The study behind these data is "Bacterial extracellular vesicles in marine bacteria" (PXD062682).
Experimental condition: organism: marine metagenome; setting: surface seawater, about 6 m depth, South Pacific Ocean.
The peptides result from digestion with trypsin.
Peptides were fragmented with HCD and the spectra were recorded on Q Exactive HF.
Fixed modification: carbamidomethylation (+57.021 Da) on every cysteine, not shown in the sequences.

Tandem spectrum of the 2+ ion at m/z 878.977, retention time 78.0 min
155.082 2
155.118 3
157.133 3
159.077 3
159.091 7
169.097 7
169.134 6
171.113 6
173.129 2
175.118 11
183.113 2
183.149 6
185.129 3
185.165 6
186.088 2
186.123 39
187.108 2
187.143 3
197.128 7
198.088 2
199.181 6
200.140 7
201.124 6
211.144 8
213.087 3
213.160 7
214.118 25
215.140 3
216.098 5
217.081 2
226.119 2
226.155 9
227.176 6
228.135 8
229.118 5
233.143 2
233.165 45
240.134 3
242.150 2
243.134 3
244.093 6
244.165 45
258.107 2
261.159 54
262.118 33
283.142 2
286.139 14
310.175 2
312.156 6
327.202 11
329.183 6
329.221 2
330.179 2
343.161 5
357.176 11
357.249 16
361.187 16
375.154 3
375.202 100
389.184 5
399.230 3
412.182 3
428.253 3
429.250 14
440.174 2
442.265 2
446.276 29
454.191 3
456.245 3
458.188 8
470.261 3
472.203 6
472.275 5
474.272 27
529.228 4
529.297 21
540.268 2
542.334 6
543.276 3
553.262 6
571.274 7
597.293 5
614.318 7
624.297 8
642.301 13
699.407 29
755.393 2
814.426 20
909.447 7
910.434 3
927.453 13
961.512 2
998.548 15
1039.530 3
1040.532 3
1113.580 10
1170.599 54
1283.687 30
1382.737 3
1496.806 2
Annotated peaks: [(244.165, "y2"), (357.249, "y3"), (472.275, "y4"), (529.297, "y5"), (699.407, "y7"), (814.426, "y8"), (998.548, "y10"), (1113.580, "y11"), (1170.599, "y12"), (1283.687, "y13"), (1382.737, "y14"), (1496.806, "y15"), (261.159, "b2"), (375.202, "b3"), (474.272, "b4"), (226.155, "y2-H2O"), (1040.532, "b10-H2O"), (233.165, "a2"), (446.276, "a4"), (157.133, "AI-CO internal"), (171.113, "IG internal"), (183.149, "LP-CO internal"), (185.129, "AI internal"), (185.165, "VI-CO internal"), (186.123, "NV-CO internal"), (201.124, "ID-CO internal"), (211.144, "LP internal"), (213.160, "VI internal"), (214.118, "NV internal"), (228.135, "GLG internal"), (229.118, "ID internal"), (244.093, "GDA internal"), (262.118, "FN internal"), (286.139, "IGD internal"), (327.202, "NVI internal"), (343.161, "DGLG internal"), (357.176, "IGDA internal"), (361.187, "FNV internal")]
Top candidate: LFNVIGDAIDGLGN(deam)LPK
Match probability: 99%
Share of listed intensity explained: 73%
Measured neutral mass: 1755.939 Da